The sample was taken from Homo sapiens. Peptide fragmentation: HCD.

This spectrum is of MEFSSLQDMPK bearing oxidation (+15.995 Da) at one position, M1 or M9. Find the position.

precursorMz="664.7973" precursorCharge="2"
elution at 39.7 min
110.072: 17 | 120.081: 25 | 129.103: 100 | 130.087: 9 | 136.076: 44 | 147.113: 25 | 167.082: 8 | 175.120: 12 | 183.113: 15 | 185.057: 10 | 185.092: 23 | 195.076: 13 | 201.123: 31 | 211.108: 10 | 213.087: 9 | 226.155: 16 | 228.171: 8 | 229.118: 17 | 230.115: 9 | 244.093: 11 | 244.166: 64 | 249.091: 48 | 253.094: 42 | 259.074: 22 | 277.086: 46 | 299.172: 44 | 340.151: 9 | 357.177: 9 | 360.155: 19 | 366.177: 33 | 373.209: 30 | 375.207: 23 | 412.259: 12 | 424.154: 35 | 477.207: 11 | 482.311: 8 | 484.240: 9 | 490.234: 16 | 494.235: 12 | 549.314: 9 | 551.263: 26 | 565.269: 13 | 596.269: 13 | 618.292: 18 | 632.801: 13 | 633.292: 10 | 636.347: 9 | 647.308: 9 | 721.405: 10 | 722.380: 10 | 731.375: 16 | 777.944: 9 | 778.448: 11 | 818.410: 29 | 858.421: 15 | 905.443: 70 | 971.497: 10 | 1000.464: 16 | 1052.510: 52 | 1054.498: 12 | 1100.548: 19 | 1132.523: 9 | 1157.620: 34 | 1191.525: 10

ion(s): b2 at 277.086, y8 at 905.443 and y9 at 1052.510 | fits: M1 | does not fit: M9. Position of the modification: M1. Written out: M[Oxidation]EFSSLQDMPK.

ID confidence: 99%
Labelled peaks:
147.113,y1
244.166,y2
375.207,y3
490.234,y4
618.292,y5
731.375,y6
818.410,y7
905.443,y8
1052.510,y9
277.086,b2
424.154,b3
129.103,y1-H2O
130.087,y1-NH3
226.155,y2-H2O
213.087,b2-CH4SO
259.074,b2-H2O
360.155,b3-CH4SO
647.308,b6-CH4SO
249.091,a2
632.801,prec-CH4SO++
357.177,int LQD
120.081,imm(F)